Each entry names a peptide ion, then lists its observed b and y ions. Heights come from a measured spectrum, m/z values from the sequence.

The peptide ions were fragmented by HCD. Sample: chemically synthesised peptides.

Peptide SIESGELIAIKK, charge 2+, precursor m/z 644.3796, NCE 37
147.113=21 [y1+]
201.123=100 [b2+]
275.208=54 [y2+]
330.166=17 [b3+]
388.292=25 [y3+]
459.329=62 [y4+]
544.322=4 [y10++]
572.413=29 [y5+]
685.497=21 [y6+]
871.561=25 [y8+]
958.593=46 [y9+]
1087.636=54 [y10+]

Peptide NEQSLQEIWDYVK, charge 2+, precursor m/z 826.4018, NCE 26
147.113=17 [y1+]
244.093=34 [b2+]
246.181=13 [y2+]
372.151=40 [b3+]
409.245=19 [y3+]
459.183=24 [b4+]
524.271=34 [y4+]
540.772=2 [y8++]
572.267=10 [b5+]
597.314=1 [y9++]
700.326=8 [b6+]
704.859=22 [y11++]
710.351=70 [y5+]
769.380=3 [y12++]
823.435=38 [y6+]
829.369=12 [b7+]
942.453=12 [b8+]
952.477=58 [y7+]
1080.536=87 [y8+]
1128.532=3 [b9+]
1193.620=42 [y9+]
1243.559=4 [b10+]
1280.652=100 [y10+]
1406.622=3 [b11+]
1408.711=33 [y11+]
1505.691=3 [b12+]

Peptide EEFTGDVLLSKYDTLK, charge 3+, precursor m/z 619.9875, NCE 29
147.113=7 [y1+]
259.092=12 [b2+]
260.197=2 [y2+]
361.245=7 [y3+]
406.161=1 [b3+]
427.735=4 [y7++]
476.271=2 [y4+]
484.277=5 [y8++]
540.819=9 [y9++]
590.353=16 [y10++]
639.335=8 [y5+]
647.866=11 [y11++]
676.377=100 [y12++]
726.901=82 [y13++]
767.430=5 [y6+]
800.435=48 [y14++]
854.462=23 [y7+]
864.956=3 [y15++]
967.546=19 [y8+]
1080.630=12 [y9+]
1179.698=2 [y10+]
1351.747=2 [y12+]

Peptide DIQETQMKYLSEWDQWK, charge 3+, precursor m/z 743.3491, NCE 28
147.113=16 [y1+]
229.118=47 [b2+]
333.192=21 [y2+]
357.177=29 [b3+]
381.682=5 [y5++]
446.203=3 [y6++]
461.251=27 [y3+]
486.219=15 [b4+]
487.734=5 [b8++]
569.266=8 [b9++]
576.278=26 [y4+]
691.841=15 [y10++]
757.361=18 [y11++]
762.357=57 [y5+]
821.390=8 [y12++]
846.366=18 [b7+]
871.914=49 [y13++]
891.400=31 [y6+]
936.435=69 [y14++]
974.461=13 [b8+]
978.432=100 [y7+]
1000.465=77 [y15++]
1091.516=26 [y8+]
1137.525=30 [b9+]
1254.579=28 [y9+]
1382.674=9 [y10+]